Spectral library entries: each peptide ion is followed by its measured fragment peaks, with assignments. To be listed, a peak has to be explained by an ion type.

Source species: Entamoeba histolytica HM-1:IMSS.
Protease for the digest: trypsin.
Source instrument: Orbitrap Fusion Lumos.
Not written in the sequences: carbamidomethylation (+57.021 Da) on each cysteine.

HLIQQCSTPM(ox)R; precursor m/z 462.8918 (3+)
175.1189 [100%] <y1>
492.2936 [97%] <b4>
251.1507 [92%] <b2>
543.2881 [86%] <y5-CH4SO>
355.2086 [84%] <y3-CH4SO>
364.2336 [79%] <b3>
419.2078 [76%] <y3>
607.2883 [64%] <y5>
703.3182 [59%] <y6-CH4SO>
346.2245 [47%] <b3-H2O>
223.1556 [39%] <a2>
620.3517 [34%] <b5>
246.6507 [28%] <b4++>
767.3174 [25%] <y6>
456.2582 [25%] <y4-CH4SO>
520.2541 [23%] <y4>
210.1075 [23%] <y3++>
603.3261 [20%] <b5-NH3>
310.6809 [17%] <b5++>
Match confidence: firm, 99%

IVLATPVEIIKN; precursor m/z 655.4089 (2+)
185.1647 [100%] <a2>
213.1598 [82%] <b2>
812.4874 [38%] <y7>
1097.6548 [30%] <y10>
261.1559 [27%] <y2>
439.2556 [24%] <internal-PVEI>
984.5728 [22%] <y9>
326.1708 [21%] <internal-PVE>
326.2439 [21%] <b3>
913.5358 [17%] <y8>
552.3391 [15%] <internal-PVEII>
286.1765 [9%] <internal-LAT>
616.3686 [8%] <y5>
374.2416 [7%] <y3>
427.2182 [6%] <internal-TPVE>
Match confidence: firm, 99%